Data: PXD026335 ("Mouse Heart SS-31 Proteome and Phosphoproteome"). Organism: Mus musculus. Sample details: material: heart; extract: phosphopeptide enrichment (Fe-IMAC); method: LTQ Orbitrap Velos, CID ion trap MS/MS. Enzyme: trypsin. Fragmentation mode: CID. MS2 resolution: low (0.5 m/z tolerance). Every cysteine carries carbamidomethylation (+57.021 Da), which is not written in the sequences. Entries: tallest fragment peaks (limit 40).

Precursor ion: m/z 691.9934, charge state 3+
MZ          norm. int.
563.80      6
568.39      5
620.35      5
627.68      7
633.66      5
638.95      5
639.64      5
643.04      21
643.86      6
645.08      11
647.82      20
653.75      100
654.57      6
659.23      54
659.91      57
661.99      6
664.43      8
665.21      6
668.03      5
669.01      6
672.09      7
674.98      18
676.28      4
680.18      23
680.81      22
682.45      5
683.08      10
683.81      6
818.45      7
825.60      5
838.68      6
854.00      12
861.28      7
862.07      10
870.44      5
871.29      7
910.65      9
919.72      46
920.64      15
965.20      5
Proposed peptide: VHMITENINTS(+79.97)WGNIHK
Confidence: 60%
Other possibilities: VHMITENINT(+79.97)SWGNIHK, 25%
The peaks do not settle the modification site.
Protein: Dystrophin (Dmd, P11531); Position in protein: 2652-2668; Organism: Mus musculus
Fragment matches, assuming the first:
mz,ion
682.45,y11++
854.00,y14++
870.44,y15-H3PO4++
910.65,y15-H2O++
919.72,y15++